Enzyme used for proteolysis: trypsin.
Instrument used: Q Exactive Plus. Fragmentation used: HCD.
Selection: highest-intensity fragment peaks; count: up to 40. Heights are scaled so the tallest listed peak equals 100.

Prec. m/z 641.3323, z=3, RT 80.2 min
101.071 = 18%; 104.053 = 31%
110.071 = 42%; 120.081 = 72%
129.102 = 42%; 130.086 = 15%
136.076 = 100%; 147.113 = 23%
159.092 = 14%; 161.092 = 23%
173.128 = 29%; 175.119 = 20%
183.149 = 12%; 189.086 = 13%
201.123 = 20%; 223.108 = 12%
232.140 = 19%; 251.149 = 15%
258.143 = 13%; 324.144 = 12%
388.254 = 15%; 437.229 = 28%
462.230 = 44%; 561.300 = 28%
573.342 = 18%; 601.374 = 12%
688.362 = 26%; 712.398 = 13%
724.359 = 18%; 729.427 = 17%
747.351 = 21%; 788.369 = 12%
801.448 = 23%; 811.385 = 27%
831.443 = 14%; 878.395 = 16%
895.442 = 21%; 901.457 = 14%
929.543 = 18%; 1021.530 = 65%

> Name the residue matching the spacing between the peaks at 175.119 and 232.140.
The step is 57.021; glycine (G) has residue mass 57.021 and matches it.

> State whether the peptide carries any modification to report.
No modification to report.

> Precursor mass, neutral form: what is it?
Neutral mass: 1920.975 Da; formula: (m/z − 1.00728) × 3.

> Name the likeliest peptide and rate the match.
TSYLWHIPLSYVTEGR
Confidence: 99%

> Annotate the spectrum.
ion	m/z
immonium H	110.071
immonium Y	136.076
immonium W	159.092
a2	161.092
internal LS-CO	173.128
y1	175.119
b2	189.086
internal LS	201.123
y4-NH3++	223.108
y2	232.140
internal HI	251.149
internal WH	324.144
internal LWH	437.229
y4	462.230
y5	561.300
y6	724.359
b6	788.369
y7	811.385
b7	901.457
y9	1021.530

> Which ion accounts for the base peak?
The peak at m/z 136.076 is assigned to immonium Y, which represents the immonium ion of tyrosine.

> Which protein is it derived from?
Leucyl-cystinyl aminopeptidase (LNPEP, Q9UIQ6), residues 648 to 663.

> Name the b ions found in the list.
b2, b6 and b7.

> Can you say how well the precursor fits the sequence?
The calculated m/z comes out at 641.3317, for an error of +0.9 ppm.